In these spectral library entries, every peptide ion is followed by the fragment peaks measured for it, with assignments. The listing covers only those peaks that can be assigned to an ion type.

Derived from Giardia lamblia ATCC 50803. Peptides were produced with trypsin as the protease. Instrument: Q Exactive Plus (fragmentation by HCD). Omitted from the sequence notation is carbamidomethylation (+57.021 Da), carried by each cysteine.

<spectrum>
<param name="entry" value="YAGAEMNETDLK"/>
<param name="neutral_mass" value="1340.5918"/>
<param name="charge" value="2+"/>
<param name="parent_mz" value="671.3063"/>
<peak_list>
<Peak m_z="102.055" h="8" annotation="E immonium"/>
<Peak m_z="104.053" h="5" annotation="M immonium"/>
<Peak m_z="129.102" h="35" annotation="y1-18"/>
<Peak m_z="130.086" h="10" annotation="y1-17"/>
<Peak m_z="136.076" h="100" annotation="Y immonium"/>
<Peak m_z="147.113" h="19" annotation="y1"/>
<Peak m_z="200.103" h="8" annotation="internal AGA"/>
<Peak m_z="207.113" h="67" annotation="a2"/>
<Peak m_z="235.107" h="30" annotation="b2"/>
<Peak m_z="258.110" h="6" annotation="internal GAE"/>
<Peak m_z="260.196" h="12" annotation="y2"/>
<Peak m_z="274.122" h="15" annotation="b3-18"/>
<Peak m_z="292.129" h="24" annotation="b3"/>
<Peak m_z="345.159" h="11" annotation="b4-18"/>
<Peak m_z="375.226" h="5" annotation="y3"/>
<Peak m_z="476.273" h="6" annotation="y4"/>
<Peak m_z="490.228" h="5" annotation="y8^2"/>
<Peak m_z="605.314" h="5" annotation="y5"/>
<Peak m_z="719.358" h="12" annotation="y6"/>
<Peak m_z="850.400" h="18" annotation="y7"/>
<Peak m_z="979.437" h="15" annotation="y8"/>
<Peak m_z="1050.469" h="7" annotation="y9"/>
<Peak m_z="1107.497" h="35" annotation="y10"/>
<Peak m_z="1178.536" h="9" annotation="y11"/>
</peak_list>
</spectrum>
Match confidence: 0.99

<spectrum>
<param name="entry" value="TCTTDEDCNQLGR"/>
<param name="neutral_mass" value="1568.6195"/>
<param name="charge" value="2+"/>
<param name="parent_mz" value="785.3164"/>
<peak_list>
<Peak m_z="133.043" h="9" annotation="C(cam) immonium"/>
<Peak m_z="175.120" h="17" annotation="y1"/>
<Peak m_z="185.092" h="12" annotation="internal TT-18"/>
<Peak m_z="203.103" h="7" annotation="internal TT"/>
<Peak m_z="217.082" h="8" annotation="internal TD"/>
<Peak m_z="232.140" h="62" annotation="y2"/>
<Peak m_z="234.090" h="30" annotation="a2"/>
<Peak m_z="244.074" h="4" annotation="b2-18"/>
<Peak m_z="245.077" h="4" annotation="internal DE"/>
<Peak m_z="262.086" h="99" annotation="b2"/>
<Peak m_z="345.121" h="9" annotation="b3-18"/>
<Peak m_z="345.224" h="29" annotation="y3"/>
<Peak m_z="363.133" h="14" annotation="b3"/>
<Peak m_z="446.170" h="12" annotation="b4-18"/>
<Peak m_z="473.286" h="11" annotation="y4"/>
<Peak m_z="561.193" h="4" annotation="b5-18"/>
<Peak m_z="579.209" h="6" annotation="b5"/>
<Peak m_z="587.326" h="16" annotation="y5"/>
<Peak m_z="645.777" h="9" annotation="y11-18^2"/>
<Peak m_z="730.331" h="5" annotation="y6-17"/>
<Peak m_z="747.357" h="39" annotation="y6"/>
<Peak m_z="845.349" h="4" annotation="y7-17"/>
<Peak m_z="862.385" h="41" annotation="y7"/>
<Peak m_z="973.414" h="7" annotation="y8-18"/>
<Peak m_z="991.427" h="41" annotation="y8"/>
<Peak m_z="1089.434" h="4" annotation="y9-17"/>
<Peak m_z="1106.452" h="55" annotation="y9"/>
<Peak m_z="1190.484" h="5" annotation="y10-17"/>
<Peak m_z="1207.502" h="60" annotation="y10"/>
<Peak m_z="1290.536" h="6" annotation="y11-18"/>
<Peak m_z="1291.532" h="7" annotation="y11-17"/>
<Peak m_z="1308.549" h="100" annotation="y11"/>
</peak_list>
</spectrum>
Match confidence: 0.99